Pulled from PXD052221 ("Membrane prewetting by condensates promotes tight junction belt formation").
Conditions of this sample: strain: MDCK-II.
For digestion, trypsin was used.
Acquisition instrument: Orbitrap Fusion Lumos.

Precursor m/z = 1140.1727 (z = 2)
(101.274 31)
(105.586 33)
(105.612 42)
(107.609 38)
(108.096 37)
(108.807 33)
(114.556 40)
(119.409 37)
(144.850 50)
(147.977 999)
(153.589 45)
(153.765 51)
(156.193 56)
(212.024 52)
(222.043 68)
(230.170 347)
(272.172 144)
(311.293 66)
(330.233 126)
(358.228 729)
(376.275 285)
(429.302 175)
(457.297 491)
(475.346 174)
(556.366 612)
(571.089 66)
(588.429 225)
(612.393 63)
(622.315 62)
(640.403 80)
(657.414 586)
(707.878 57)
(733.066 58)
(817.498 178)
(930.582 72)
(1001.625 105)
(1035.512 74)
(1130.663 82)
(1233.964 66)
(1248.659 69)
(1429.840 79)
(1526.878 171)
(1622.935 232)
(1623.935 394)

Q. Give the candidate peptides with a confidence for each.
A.
1) (+229.16)-QVVTPPGLQEAINDLVK(+229.16)	very strong

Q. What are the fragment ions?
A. 358.228 (b1) | 556.366 (b3) | 657.414 (b4) | 457.297 (b2) | 1623.935 (y13 iso1) | 230.170 (whole tag) | 376.275 (y1) | 1622.935 (y13) | 588.429 (y3) | 817.498 (y5) | 429.302 (a2) | 475.346 (y2) | 330.233 (a1) | 1001.625 (y7) | 1130.663 (y8) | 930.582 (y6) | 622.315 (PPGLQE internal)